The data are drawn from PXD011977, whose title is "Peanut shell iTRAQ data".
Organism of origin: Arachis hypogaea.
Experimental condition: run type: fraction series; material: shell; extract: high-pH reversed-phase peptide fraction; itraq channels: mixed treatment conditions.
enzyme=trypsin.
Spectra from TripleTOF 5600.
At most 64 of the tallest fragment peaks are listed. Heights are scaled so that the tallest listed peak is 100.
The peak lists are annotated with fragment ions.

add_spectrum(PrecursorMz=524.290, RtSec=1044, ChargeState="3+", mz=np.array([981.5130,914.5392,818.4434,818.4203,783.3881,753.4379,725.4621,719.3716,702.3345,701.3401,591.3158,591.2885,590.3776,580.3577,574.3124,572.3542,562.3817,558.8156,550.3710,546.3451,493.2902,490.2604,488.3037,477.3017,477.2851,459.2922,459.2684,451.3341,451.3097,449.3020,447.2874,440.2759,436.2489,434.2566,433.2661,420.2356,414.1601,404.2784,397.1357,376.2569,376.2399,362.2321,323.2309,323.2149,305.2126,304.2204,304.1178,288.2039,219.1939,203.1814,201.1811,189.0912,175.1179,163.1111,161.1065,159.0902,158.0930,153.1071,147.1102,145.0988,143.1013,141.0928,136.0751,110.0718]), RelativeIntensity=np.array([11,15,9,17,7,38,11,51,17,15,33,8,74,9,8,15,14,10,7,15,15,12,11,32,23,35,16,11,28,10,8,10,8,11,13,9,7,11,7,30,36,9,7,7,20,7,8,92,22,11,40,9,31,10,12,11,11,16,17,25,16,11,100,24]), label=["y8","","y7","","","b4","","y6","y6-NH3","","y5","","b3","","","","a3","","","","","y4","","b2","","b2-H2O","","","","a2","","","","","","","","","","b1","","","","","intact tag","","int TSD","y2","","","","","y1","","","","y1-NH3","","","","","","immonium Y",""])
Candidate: (itraq8)-ATLYVQTSDLR - 99%
Formula: C62[13C]7H115N18[15N]O22
Calculated monoisotopic mass: 1569.8669 Da
Cleavages seen: 9 of 10
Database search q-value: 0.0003
Observed mass: 1569.848 Da